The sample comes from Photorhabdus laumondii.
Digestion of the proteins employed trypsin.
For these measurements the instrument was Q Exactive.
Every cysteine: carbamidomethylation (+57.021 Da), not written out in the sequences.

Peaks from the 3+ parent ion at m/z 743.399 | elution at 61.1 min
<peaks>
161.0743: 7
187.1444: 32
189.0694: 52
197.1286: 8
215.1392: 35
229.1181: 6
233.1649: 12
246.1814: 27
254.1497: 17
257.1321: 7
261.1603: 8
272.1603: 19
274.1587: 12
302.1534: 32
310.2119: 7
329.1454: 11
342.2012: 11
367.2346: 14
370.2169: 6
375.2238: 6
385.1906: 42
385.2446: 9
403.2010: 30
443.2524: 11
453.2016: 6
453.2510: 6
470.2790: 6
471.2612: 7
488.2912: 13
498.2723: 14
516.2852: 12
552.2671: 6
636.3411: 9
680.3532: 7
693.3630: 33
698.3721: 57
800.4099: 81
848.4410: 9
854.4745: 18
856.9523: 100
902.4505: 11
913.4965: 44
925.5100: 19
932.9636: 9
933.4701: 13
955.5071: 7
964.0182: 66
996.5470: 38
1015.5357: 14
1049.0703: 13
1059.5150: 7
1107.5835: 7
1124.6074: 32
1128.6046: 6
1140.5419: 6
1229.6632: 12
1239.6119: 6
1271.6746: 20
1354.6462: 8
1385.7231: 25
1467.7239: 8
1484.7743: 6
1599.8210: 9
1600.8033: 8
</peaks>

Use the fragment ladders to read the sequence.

Precursor at m/z 743.399 and 3+, hence neutral mass 2227.175 Da.

y ladder as read from the C-terminus, with water plus a proton (19.018) as the base:
y2 246.1814: +227.1636 = a gap, perhaps K + V
y3 375.2238: +129.0424 = E
y? 698.3721: +323.1483 = a gap, perhaps H + W
y? 854.4745: +156.1024 = R
y? 925.5100: +71.0355 = A
y? 996.5470: +71.0370 = A
y? 1124.6074: +128.0604 = Q
y? 1271.6746: +147.0672 = F
y? 1385.7231: +114.0485 = N
y? 1484.7743: +99.0512 = V
y? 1599.8210: +115.0467 = D
The last y ion falls 628.36 short of MH+, which corresponds to a gap, left open

Stepping through the b ions from the N-terminus, beginning from a proton (1.007):
b2 189.0694: +188.0621 = a gap, perhaps G + M, or S + T
b3 302.1534: +113.0840 = L/I
b4 403.2010: +101.0476 = T
b5 516.2852: +113.0842 = L/I

The complement of y 1599.8210 lies 113.08 from b 516.2852: L/I

The steps fix [gap 188.0621]LTLLDVNFQAAR[gap 323.1483]E[gap 227.1636], where a mass stands for residues that they leave open. Each L may be isoleucine.

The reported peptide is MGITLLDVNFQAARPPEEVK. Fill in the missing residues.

- MG: calculated 188.062, observed 188.0621
- PPE: calculated 323.148, observed 323.1483
- VK: calculated 227.163, observed 227.1636
Peptide mass: 2227.167 Da (calculated).

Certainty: high
Interpreted peaks: [(161.0743, "a2"), (187.1444, "int. IT-CO"), (189.0694, "b2"), (197.1286, "int. IT-H2O"), (215.1392, "int. IT"), (229.1181, "int. LD"), (246.1814, "y2"), (254.1497, "int. GIT-H2O"), (272.1603, "int. GIT"), (274.1587, "a3"), (302.1534, "b3"), (329.1454, "int. DVN"), (342.2012, "int. LLD"), (375.2238, "y3"), (385.1906, "b4-H2O"), (385.2446, "int. GITL"), (403.2010, "b4"), (443.2524, "int. TLLD"), (453.2016, "int. PPEE"), (488.2912, "a5"), (498.2723, "b5-H2O"), (516.2852, "b5"), (552.2671, "int. PPEEV"), (636.3411, "y11²⁺"), (693.3630, "y12²⁺"), (698.3721, "y6"), (800.4099, "y14²⁺"), (848.4410, "y15-NH3²⁺"), (854.4745, "y7"), (856.9523, "y15²⁺"), (913.4965, "y16²⁺"), (925.5100, "y8"), (955.5071, "y17-NH3²⁺"), (964.0182, "y17²⁺"), (996.5470, "y9"), (1049.0703, "y19²⁺"), (1107.5835, "y10-NH3"), (1124.6074, "y10"), (1271.6746, "y11"), (1385.7231, "y12"), (1484.7743, "y13"), (1599.8210, "y14"), (1600.8033, "y14 M+1")]